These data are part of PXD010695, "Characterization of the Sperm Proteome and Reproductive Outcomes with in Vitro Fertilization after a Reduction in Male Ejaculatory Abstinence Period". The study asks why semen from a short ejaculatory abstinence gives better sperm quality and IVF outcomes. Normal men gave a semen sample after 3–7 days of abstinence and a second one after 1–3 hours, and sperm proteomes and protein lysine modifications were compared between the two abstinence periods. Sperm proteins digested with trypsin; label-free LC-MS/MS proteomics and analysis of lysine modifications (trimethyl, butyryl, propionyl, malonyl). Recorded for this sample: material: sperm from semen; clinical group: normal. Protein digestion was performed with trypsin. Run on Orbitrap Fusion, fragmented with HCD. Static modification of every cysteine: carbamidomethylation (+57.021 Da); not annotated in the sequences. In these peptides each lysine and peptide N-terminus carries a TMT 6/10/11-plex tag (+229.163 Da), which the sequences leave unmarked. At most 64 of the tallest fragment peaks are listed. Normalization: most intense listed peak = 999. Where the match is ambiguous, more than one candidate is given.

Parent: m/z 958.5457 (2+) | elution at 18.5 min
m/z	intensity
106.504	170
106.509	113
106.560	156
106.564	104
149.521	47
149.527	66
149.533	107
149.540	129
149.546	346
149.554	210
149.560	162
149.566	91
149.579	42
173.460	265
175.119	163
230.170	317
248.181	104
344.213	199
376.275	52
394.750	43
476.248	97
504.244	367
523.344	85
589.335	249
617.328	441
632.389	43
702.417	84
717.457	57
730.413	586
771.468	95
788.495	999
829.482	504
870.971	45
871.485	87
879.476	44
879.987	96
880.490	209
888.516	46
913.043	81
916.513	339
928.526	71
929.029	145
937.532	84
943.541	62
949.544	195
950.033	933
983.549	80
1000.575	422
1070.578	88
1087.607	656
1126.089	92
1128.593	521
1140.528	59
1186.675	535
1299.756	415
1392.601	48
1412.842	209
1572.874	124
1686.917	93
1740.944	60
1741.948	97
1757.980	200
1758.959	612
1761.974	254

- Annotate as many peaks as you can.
  y1 at 175.119; whole tag at 230.170; b1 at 344.213; a2 at 476.248; b2 at 504.244; a3 at 589.335; b3 at 617.328; a4 at 702.417; y5 at 717.457; b4 at 730.413; y6-NH3 at 771.468; y6 at 788.495; b5 at 829.482; b13^2+ at 871.485; a6 at 888.516; b6 at 916.513; p-H2O^2+ at 949.544; p-NH3^2+ at 950.033; y8-NH3 at 983.549; y8 at 1000.575; y9-NH3 at 1070.578; y9 at 1087.607; b8 at 1128.593; y10 at 1186.675; y11 at 1299.756; y12 at 1412.842; y13 at 1572.874

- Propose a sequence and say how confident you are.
  NCIIVSPDAGGAKR
Certainty: 99%
Alternative assignments: nothing close